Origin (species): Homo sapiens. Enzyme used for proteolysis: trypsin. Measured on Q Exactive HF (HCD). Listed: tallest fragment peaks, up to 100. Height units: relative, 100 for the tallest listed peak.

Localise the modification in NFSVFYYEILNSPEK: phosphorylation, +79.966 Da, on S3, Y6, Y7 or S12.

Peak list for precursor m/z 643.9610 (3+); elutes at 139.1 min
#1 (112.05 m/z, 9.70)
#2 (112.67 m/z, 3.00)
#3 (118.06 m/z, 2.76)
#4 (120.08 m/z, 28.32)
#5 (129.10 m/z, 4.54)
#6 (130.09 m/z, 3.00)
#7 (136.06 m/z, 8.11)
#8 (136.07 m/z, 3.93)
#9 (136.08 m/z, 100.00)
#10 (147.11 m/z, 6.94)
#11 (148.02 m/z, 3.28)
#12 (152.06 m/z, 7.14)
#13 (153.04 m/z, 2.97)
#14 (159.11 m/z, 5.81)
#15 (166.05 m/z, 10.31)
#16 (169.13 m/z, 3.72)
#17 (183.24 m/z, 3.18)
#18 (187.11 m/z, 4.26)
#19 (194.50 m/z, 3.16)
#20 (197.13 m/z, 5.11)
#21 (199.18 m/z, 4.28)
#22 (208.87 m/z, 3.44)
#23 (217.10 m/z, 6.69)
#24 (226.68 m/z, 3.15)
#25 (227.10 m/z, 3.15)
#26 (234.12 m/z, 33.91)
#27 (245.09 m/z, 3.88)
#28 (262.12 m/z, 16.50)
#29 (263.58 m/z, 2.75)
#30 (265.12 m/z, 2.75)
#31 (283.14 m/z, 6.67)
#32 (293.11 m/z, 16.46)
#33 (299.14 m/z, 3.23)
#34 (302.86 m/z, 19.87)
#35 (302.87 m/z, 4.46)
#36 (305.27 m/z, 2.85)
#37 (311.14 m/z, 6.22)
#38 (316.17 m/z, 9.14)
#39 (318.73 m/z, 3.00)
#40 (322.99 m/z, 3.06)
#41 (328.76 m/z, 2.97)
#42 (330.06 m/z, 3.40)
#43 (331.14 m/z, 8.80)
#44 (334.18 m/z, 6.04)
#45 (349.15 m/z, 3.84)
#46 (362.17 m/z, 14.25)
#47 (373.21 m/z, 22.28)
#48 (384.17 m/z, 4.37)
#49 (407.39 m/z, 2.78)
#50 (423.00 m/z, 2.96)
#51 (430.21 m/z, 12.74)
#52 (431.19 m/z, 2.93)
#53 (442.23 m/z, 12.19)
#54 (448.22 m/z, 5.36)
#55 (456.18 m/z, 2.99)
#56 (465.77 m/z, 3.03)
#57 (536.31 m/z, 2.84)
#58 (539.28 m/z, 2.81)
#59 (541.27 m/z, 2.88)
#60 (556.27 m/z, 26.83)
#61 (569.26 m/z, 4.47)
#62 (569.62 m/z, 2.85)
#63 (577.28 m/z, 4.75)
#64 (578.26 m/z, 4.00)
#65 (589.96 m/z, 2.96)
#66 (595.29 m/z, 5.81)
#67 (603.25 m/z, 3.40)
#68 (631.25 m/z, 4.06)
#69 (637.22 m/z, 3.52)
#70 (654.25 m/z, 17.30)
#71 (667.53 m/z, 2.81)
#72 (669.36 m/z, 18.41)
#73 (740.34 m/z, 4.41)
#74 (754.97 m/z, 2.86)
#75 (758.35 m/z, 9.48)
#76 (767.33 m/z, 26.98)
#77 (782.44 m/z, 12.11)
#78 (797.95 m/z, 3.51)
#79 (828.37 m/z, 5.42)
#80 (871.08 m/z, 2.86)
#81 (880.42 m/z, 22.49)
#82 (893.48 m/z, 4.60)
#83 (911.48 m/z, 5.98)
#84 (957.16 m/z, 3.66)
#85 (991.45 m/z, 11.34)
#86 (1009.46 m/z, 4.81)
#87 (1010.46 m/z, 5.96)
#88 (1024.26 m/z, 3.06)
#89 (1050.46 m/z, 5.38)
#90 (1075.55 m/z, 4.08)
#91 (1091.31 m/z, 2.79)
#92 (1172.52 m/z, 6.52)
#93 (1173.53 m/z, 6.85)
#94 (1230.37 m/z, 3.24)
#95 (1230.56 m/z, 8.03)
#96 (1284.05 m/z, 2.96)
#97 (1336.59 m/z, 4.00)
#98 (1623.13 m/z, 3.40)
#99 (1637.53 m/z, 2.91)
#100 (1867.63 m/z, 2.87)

S12 is the modified position, so the peptide reads NFSVFYYEILNS[Phospho]PEK. y5 at 654.25, y6 at 767.33 and y7 at 880.42 can be explained by S12 but not by Y7. y5 at 654.25, y6 at 767.33 and y7 at 880.42 will fit S12 but will not fit Y6. On the basis of y5 at 654.25, y6 at 767.33 and y7 at 880.42, the site that fits is S12, not S3.

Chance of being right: 99%
Labelled peaks: y1 147.11, y3 373.21, y3++ 187.11, y5 654.25, y6 767.33, y6++ 384.17, y7 880.42, y8 1009.46, y9 1172.52, b2 262.12, b3 349.15, b4 448.22, b5 595.29, b6 758.35, b8 1050.46, y1-H2O 129.10, y1-NH3 130.09, y4-H3PO4 442.23, y5-H3PO4 556.27, y5-NH3 637.22, y6-H3PO4 669.36, y7-H3PO4 782.44, y8-H3PO4 911.48, y8-H2O 991.45, b2-NH3 245.09, b3-H2O 331.14, b4-H2O 430.21, b4-NH3 431.19, b5-H2O 577.28, b5-NH3 578.26, b6-H2O 740.34, a2 234.12, PE internal 227.10, YE-CO internal 265.12, FY-CO internal 283.14, YE internal 293.11, FY internal 311.14, FSV-H2O internal 316.17, FSV internal 334.18, YYE internal 456.18, YYEI internal 569.26, FYYE internal 603.25, imm(F) 120.08, imm(Y) 136.08, y8 isotope 1010.46, y9 isotope 1173.53